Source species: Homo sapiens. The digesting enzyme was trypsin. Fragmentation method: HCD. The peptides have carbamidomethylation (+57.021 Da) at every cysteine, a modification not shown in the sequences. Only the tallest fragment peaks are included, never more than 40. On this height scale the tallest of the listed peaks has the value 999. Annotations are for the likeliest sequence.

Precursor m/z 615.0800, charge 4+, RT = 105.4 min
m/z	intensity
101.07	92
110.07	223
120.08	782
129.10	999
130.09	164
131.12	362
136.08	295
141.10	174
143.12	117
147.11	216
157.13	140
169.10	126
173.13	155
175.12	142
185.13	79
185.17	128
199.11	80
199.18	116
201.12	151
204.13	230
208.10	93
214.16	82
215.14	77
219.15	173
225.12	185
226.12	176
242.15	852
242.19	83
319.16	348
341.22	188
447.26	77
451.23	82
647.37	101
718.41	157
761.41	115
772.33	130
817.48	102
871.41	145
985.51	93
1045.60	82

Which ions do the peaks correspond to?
[(101.07, "immonium Q"), (120.08, "immonium F"), (129.10, "y1-H2O"), (130.09, "y1-NH3"), (141.10, "internal PA-CO"), (147.11, "y1"), (169.10, "internal PA"), (173.13, "internal SL-CO"), (201.12, "internal SL"), (204.13, "y2"), (214.16, "a2"), (225.12, "b2-NH3"), (226.12, "internal PQ"), (242.15, "b2"), (242.19, "internal LK"), (319.16, "y3"), (341.22, "b3"), (447.26, "y4"), (451.23, "internal PAGPQ"), (647.37, "y6"), (718.41, "y7"), (817.48, "y8"), (1045.60, "y10")]

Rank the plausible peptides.
LQVFPAGPQCSKVEVVASLKN[Deamidated]GK
How sure: 0.90

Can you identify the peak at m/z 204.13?
mz=204.13; ion=y2; description=the last 2 residues (GK), charge 1+

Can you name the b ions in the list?
b2 and b3.

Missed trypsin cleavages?
The chain stayed uncut after K12 and K20, which makes 2.

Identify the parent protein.
C-X-C motif chemokine 6 (CXCL6, P80162), residues 66 to 88.